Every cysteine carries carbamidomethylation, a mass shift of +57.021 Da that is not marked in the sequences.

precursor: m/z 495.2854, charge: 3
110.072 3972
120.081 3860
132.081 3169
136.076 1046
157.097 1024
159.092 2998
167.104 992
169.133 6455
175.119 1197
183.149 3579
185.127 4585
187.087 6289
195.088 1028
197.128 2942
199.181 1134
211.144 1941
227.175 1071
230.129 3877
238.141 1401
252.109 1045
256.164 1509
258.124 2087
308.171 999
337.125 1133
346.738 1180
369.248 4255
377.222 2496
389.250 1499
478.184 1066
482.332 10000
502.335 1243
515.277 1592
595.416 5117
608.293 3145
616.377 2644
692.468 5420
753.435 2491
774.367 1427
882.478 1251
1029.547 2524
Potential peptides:
1. WNHGLPSPLLLAR(+10.01) (confidence 99%)
Mods: a heavy SILAC label on R13; Monoisotopic mass: 1482.8335 Da; Error: +0.6 ppm; Explained intensity: 52%; Bond coverage: 7 of 12; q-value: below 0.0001; Species: Homo sapiens; Residues the ladder does not order: W1-L5, P6-S7
Peak labels: 185.127 y(1) | 256.164 y(2) | 369.248 y(3) | 482.332 y(4) | 595.416 y(5) | 692.468 y(6) | 346.738 y(6)++ | 608.293 b(5) | 478.184 b(4)-NH3 | 774.367 b(7)-H2O | 183.149 internal-LP-CO | 195.088 internal-HG | 199.181 internal-LL-CO | 211.144 internal-LP | 227.175 internal-LL | 252.109 internal-NH | 308.171 internal-HGL | 110.072 imm. H | 159.092 imm. W

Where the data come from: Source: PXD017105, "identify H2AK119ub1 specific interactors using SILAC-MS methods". The analysed material came from Homo sapiens. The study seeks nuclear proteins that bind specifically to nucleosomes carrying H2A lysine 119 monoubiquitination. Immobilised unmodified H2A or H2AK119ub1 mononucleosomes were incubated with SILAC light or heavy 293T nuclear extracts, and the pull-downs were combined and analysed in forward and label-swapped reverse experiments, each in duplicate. Sample details: strain: HEK293T; material: nuclear extract pull-down; extract: mononucleosome pull-down, in-gel digest; bait: H2AK119ub1 mononucleosome and unmodified H2A mononucleosome mixed. Protease used: trypsin. The fragmentation method was HCD, and the measurements were made on Q Exactive.